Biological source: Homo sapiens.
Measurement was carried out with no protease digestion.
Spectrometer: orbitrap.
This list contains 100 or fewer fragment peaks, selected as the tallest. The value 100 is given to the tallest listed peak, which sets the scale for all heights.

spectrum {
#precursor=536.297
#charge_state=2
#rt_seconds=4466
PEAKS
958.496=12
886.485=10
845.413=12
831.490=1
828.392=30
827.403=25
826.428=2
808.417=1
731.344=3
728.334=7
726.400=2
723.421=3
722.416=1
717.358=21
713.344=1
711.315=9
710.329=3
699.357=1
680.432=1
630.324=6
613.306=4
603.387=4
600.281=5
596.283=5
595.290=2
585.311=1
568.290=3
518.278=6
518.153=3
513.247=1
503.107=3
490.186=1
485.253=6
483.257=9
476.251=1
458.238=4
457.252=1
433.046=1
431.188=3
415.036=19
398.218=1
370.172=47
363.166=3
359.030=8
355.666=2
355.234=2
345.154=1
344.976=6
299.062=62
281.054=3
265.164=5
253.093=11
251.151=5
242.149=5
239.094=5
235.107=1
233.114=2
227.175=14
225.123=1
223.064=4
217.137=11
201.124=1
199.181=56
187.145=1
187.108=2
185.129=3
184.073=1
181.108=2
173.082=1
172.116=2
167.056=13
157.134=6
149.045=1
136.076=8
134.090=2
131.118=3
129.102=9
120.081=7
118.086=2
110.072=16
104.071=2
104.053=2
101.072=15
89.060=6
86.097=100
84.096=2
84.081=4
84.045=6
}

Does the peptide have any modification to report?
Modifications to report: none.

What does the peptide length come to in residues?
It has 9 residues.

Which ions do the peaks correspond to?
118.086 [y1]; 233.114 [y2]; 370.172 [y3]; 483.257 [y4]; 630.324 [y5]; 717.358 [y6]; 845.413 [y7]; 958.496 [y8]; 227.175 [b2]; 355.234 [b3]; 827.403 [y7-H2O]; 828.392 [y7-NH3]; 199.181 [a2]; 235.107 [int(SF)]; 242.149 [int(LQ)]; 251.151 [int(IH)]; 253.093 [int(HD)]; 345.154 [int(QSF-H2O)]; 363.166 [int(QSF)]; 398.218 [int(FIH)]; 476.251 [int(LQSF)]; 485.253 [int(SFIH)]; 513.247 [int(FIHD)]; 84.045 [imm(Q-NH3)]; 86.097 [imm(L/I)]; 101.072 [imm(Q)]; 110.072 [imm(H)]; 120.081 [imm(F)]

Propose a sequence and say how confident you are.
  ILQSFIHDV, probability 0.99